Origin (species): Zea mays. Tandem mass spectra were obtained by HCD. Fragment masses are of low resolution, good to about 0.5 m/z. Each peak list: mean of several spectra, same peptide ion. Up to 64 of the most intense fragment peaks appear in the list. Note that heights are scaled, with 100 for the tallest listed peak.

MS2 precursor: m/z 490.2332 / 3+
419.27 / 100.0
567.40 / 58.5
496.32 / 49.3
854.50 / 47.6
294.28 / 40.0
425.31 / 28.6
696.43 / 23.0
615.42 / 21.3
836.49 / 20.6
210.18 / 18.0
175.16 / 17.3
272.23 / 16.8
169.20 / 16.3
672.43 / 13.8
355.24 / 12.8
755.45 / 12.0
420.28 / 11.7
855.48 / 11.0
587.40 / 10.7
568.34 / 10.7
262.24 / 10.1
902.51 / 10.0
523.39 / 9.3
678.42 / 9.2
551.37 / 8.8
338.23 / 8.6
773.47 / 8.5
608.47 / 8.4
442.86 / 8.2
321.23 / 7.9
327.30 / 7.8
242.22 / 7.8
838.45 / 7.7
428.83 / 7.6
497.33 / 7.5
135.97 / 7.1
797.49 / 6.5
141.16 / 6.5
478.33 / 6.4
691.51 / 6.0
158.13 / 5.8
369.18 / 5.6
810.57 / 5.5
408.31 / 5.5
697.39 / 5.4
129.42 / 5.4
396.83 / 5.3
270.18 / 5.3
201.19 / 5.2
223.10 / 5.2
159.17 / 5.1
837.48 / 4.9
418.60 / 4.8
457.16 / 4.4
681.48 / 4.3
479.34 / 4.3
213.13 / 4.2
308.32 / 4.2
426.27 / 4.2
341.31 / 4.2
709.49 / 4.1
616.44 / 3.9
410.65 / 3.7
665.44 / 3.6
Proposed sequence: RDM[+15.9949]PVGTEAASYR
Confidence: 0.99
Alternative assignments: none
Mods: oxidation on M3 | Chemical formula: C60H97N19O22S | Monoisotopic mass: 1467.6776 Da | Intensity explained: 69% | Bonds covered: 10 of 12 | Order not shown by the fragments: R1-D2, P4-V5
Labelled peaks: y1 175.16; b3^2 210.18; b2 272.23; b5^2 308.32; y2-17 321.23; y2 338.23; y3-17 408.31; b3 419.27; b3 13C 420.28; y3 425.31; y3 13C 426.27; b8-18^2 442.86; y4 496.32; y4 13C 497.33; y5 567.40; y5 13C 568.34; a5 587.40; b5 615.42; b5 13C 616.44; b6 672.43; y6-18 678.42; y6 696.43; y6 13C 697.39; b7-18 755.45; b7 773.47; y7 797.49; y8-18 836.49; y8 854.50; y8 13C 855.48; b8 902.51